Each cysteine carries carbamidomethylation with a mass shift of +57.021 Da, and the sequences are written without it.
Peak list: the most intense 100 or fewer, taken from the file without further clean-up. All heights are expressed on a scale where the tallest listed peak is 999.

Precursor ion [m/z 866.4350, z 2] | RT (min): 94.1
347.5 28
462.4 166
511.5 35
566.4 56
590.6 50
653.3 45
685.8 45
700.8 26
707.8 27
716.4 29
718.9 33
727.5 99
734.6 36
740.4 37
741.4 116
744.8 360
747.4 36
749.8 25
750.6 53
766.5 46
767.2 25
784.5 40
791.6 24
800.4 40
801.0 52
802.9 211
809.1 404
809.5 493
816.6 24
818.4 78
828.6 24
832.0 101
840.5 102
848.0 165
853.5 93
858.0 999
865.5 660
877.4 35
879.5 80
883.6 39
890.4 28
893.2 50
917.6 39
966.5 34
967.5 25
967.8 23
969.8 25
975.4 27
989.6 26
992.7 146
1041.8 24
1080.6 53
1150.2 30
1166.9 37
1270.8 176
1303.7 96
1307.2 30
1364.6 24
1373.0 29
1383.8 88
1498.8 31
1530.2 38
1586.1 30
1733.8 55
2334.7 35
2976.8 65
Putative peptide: DKGQHSLIIYDDLSK (near certain, 99%)
Modified residues: none; Mass error: -16.4 ppm; Matched intensity: 31%; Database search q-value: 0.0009; Observed mass: 1730.855 Da
Identified fragments: 347.5: y3 | 462.4: y4 | 740.4: y6 | 853.5: y7 | 966.5: y8 | 1166.9: y10 | 1303.7: y11 | 716.4: y12^2+ | 744.8: y13^2+ | 809.1: y14^2+ | 566.4: b5 | 653.3: b6 | 766.5: b7 | 879.5: b8 | 992.7: b9 | 1270.8: b11 | 1498.8: b13 | 1586.1: b14 | 975.4: b9-17 | 967.5: y8 isotope

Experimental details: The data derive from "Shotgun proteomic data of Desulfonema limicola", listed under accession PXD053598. The sample under study is from Desulfonema limicola str. Jadebusen. Digestion: trypsin. What were the spectra measured on? Bruker Daltonics amaZon series. Fragment tolerance: 0.5 m/z.